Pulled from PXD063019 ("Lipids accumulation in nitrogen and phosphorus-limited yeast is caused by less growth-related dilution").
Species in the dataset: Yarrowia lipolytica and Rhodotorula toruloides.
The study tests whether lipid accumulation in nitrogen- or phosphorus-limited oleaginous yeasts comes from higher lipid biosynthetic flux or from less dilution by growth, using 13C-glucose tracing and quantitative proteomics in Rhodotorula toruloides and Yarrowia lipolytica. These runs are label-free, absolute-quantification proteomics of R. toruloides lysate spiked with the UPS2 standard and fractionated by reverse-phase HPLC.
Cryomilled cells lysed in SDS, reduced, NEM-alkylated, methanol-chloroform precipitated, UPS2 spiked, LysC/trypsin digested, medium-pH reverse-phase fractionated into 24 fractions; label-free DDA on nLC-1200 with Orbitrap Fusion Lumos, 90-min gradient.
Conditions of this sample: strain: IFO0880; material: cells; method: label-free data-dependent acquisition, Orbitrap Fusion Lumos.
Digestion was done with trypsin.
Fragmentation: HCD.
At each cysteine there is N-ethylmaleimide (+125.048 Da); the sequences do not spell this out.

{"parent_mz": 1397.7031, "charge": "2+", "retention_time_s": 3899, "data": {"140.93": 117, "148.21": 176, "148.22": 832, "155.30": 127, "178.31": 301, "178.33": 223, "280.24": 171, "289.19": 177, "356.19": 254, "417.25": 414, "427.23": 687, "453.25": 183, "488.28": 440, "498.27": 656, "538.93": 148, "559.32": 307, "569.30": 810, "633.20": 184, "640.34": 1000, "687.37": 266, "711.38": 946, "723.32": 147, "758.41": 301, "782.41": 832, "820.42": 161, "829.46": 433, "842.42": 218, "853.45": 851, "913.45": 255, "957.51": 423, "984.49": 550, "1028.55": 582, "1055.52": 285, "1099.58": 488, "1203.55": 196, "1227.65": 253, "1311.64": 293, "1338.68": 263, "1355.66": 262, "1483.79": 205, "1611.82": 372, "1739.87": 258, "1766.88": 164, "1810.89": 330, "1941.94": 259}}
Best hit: AAAAAAAAAAAAMAQQQQQAAQAAQAAQAAK [high, 99%]
Error: -0.8 ppm; Matched intensity: 78%; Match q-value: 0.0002; Stretches of unproven order: A29-K31
Peak identities:
y3+: 289.19
y4+: 417.25
y5+: 488.28
y6+: 559.32
y7+: 687.37
y8+: 758.41
y9+: 829.46
y10+: 957.51
y11+: 1028.55
y12+: 1099.58
y13+: 1227.65
y15+: 1483.79
y16+: 1611.82
y17+: 1739.87
y18+: 1810.89
y19+: 1941.94
b5+: 356.19
b6+: 427.23
b7+: 498.27
b8+: 569.30
b9+: 640.34
b10+: 711.38
b11+: 782.41
b12+: 853.45
b13+: 984.49
b14+: 1055.52
b16+: 1311.64
b20+: 1766.88
y14-NH3+: 1338.68